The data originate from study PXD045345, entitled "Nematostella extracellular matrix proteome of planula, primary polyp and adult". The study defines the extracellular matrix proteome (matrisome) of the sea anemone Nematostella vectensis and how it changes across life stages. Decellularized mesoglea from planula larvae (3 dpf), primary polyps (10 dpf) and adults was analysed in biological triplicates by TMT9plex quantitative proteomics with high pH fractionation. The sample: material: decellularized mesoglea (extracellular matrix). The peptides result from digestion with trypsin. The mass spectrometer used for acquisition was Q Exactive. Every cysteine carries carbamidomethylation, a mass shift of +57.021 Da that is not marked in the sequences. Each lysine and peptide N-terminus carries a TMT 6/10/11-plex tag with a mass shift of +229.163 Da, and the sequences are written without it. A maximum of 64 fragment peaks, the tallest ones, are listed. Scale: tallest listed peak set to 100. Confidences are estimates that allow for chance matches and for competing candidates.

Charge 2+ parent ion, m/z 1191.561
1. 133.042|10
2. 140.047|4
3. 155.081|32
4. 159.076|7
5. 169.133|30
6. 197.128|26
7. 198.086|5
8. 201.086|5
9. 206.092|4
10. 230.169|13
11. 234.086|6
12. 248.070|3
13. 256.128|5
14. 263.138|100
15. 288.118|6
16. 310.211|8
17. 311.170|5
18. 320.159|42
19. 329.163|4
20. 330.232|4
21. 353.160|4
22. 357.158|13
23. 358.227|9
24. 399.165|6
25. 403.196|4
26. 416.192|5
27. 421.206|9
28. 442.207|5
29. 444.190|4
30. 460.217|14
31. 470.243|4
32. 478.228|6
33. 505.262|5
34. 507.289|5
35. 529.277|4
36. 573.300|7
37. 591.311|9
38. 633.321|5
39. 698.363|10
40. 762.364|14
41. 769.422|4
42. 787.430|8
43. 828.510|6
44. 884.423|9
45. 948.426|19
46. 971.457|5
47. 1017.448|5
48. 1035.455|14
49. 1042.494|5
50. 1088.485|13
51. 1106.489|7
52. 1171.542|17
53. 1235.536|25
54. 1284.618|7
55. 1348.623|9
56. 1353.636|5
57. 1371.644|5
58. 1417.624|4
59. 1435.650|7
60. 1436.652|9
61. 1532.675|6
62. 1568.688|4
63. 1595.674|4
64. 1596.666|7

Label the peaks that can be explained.
133.04 -> C(cam) immonium, 155.08 -> GP internal, 159.08 -> SA internal, 169.13 -> PV-CO internal, 197.13 -> PV internal, 201.09 -> AE internal, 230.17 -> whole tag, 248.07 -> SC internal, 256.13 -> TGP internal, 263.14 -> y2, 288.12 -> ESA internal, 310.21 -> PVL internal, 320.16 -> y3, 330.23 -> a1, 357.16 -> CPV internal, 358.23 -> b1, 403.20 -> y4-H2O, 421.21 -> y4, 444.19 -> SCPV internal, 460.22 -> y5-H2O, 470.24 -> CPVL internal, 478.23 -> y5, 505.26 -> b2, 573.30 -> y6-H2O, 591.31 -> y6, 633.32 -> b3, 698.36 -> b4-CH4SO, 762.36 -> b4, 769.42 -> y8-H2O, 787.43 -> y8, 884.42 -> b6-CH4SO, 948.43 -> b6, 971.46 -> b7-CH4SO, 1017.45 -> b7-H2O, 1035.46 -> b7, 1042.49 -> b8-CH4SO, 1088.49 -> b8-H2O, 1106.49 -> b8, 1171.54 -> b9-CH4SO, 1235.54 -> b9, 1284.62 -> b10-CH4SO, 1348.62 -> b10, 1435.65 -> b11, 1436.65 -> b11 isotope, 1595.67 -> b12

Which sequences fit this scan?
QM[+15.9949]QEGESAELSCPVLGTGPF - 99%

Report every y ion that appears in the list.
y2, y3, y4, y5, y6 and y8.

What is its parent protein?
Perlecan-like protein (NEMVEDRAFT_v1g213715, A7SKK7), residues 14 to 33.